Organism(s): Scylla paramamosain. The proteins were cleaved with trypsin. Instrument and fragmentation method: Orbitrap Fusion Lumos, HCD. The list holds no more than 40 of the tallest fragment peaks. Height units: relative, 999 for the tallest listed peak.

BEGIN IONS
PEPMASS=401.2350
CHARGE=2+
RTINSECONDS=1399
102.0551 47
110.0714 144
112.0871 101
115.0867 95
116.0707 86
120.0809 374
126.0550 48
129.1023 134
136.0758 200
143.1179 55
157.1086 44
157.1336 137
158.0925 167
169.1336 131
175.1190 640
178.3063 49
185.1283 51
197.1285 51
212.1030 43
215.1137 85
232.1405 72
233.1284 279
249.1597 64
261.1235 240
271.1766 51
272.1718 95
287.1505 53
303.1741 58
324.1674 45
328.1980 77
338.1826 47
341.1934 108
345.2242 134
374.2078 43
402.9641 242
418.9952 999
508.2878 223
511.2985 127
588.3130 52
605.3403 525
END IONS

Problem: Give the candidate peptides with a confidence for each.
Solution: VPPYLGR
Conf.: 99%
Lower-ranked matches: n/a

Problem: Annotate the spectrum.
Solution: 175.12: y1, 605.34: y5, 508.29: y4, 136.08: imm. Y, 158.09: y1-NH3, 345.22: y3, 169.13: a2, 112.09: imm. R-NH3, 215.11: y2-NH3, 328.20: y3-NH3, 232.14: y2, 303.17: y5++, 588.31: y5-NH3, 197.13: b2, 157.11: y1-H2O, 374.21: internal PYL

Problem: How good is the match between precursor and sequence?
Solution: Error in ppm: +1.2 (calculated m/z 401.2345).

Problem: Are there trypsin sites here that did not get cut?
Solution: Missed cleavages: none.

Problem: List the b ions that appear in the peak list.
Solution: b2.

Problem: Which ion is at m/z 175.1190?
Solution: The signal at m/z 175.1190 corresponds to y1, namely the last residue (R), charge 1+.